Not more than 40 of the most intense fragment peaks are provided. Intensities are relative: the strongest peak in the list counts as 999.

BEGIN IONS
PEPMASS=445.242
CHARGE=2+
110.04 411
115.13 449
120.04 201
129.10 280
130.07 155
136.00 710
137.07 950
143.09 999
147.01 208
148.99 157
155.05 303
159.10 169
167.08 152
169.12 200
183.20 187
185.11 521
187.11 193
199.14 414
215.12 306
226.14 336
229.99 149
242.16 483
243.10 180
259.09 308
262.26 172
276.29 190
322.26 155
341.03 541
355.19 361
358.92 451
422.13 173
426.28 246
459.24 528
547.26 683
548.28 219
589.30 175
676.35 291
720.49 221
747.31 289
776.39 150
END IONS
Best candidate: AAASYALGR[Label:13C(6)15N(4)]
Probability: 99%
Other candidates: nothing close
Modified residues: a heavy SILAC label on R9
Molecular formula: C32[13C]6H62N8[15N]4O12
Calculated mass: 888.4693 Da
Bonds covered: 7 of 8
Fragment assignments: 115.13 a2+; 136.00 Imm-Y; 143.09 b2+; 167.08 y1-H2O+; 185.11 y1+; 242.16 y2+; 355.19 y3+; 426.28 y4+; 589.30 y5+; 676.35 y6+; 747.31 y7+

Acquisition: The sample was obtained from Homo sapiens. The measurements were made on Orbitrap Fusion. Fragment masses are of low resolution, good to about 0.5 m/z.